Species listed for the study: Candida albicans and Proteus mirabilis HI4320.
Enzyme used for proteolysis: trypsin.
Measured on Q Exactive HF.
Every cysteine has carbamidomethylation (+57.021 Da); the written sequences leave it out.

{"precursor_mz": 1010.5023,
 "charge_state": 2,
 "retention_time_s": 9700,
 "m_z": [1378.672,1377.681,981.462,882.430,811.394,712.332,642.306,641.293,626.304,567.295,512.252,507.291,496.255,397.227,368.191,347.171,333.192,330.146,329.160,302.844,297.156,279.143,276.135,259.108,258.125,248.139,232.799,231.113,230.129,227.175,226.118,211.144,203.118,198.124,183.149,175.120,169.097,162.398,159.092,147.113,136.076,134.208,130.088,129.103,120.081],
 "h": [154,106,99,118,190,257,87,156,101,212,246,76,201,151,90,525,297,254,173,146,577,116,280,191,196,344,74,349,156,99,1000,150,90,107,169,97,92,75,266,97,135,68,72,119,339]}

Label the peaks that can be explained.
m/z 120.081: imm. F
m/z 129.103: y1-H2O
m/z 130.088: y1-NH3
m/z 136.076: imm. Y
m/z 147.113: y1
m/z 159.092: imm. W
m/z 169.097: int(AP)
m/z 183.149: int(PL-CO)
m/z 198.124: int(PQ-CO)
m/z 211.144: int(PL)
m/z 226.118: int(PQ)
m/z 248.139: a2
m/z 258.125: b2-H2O
m/z 259.108: b2-NH3
m/z 276.135: b2
m/z 297.156: int(APQ)
m/z 329.160: b3-H2O
m/z 330.146: b3-NH3
m/z 333.192: y2
m/z 347.171: b3
m/z 368.191: int(APQA)
m/z 496.255: y3
m/z 507.291: int(PQAPL)
m/z 512.252: int(PLWD)
m/z 567.295: y4
m/z 641.293: int(PLWDE)
m/z 712.332: int(PLWDEA)
m/z 981.462: y8
m/z 1377.681: y11
m/z 1378.672: y11 M+1

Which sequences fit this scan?
QFAPQAPLWDEAVAYWK, confident, 99%

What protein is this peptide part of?
3-isopropylmalate dehydratase large subunit (leuC, B4F196, Proteus mirabilis), residues 247 to 263.